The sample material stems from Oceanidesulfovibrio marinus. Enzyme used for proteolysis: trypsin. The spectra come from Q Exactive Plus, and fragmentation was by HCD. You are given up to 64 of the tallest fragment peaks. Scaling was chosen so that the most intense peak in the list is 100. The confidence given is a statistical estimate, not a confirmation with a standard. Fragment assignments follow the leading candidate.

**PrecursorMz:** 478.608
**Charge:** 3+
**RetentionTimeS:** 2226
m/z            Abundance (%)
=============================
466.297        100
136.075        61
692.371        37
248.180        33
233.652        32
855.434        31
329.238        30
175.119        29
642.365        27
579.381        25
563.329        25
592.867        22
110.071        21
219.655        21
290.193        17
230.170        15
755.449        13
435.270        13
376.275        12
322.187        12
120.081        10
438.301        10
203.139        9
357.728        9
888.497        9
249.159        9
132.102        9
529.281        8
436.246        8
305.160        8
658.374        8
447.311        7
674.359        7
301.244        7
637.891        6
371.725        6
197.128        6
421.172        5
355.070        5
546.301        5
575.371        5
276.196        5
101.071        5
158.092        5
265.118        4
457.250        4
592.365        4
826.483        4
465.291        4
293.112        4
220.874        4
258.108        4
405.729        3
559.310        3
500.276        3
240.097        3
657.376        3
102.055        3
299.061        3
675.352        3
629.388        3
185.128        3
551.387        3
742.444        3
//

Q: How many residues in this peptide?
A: Residues: 9.

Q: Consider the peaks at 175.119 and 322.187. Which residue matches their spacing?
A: Subtraction gives 147.068, which matches the residue mass of phenylalanine (F) (147.068).

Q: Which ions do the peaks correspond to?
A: 175.119 [y1], 322.187 [y2], 435.270 [y3], 563.329 [y4], 692.371 [y5], 855.434 [y6], 329.238 [b1], 466.297 [b2], 233.652 [b2^2+], 579.381 [b3], 290.193 [b3^2+], 742.444 [b4], 371.725 [b4^2+], 436.246 [b5^2+], 500.276 [b6^2+], 158.092 [y1-NH3], 305.160 [y2-NH3], 546.301 [y4-NH3], 674.359 [y5-H2O], 301.244 [a1], 438.301 [a2], 551.387 [a3], 240.097 [int EQ-H2O], 258.108 [int EQ], 265.118 [int YE-CO], 293.112 [int YE], 421.172 [int YEQ], 101.071 [imm. Q], 102.055 [imm. E], 110.071 [imm. H], 120.081 [imm. F], 136.075 [imm. Y], 230.170 [tag ion]

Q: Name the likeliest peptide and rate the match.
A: (+229.16)-VHLYEQIFR (confidence 0.99)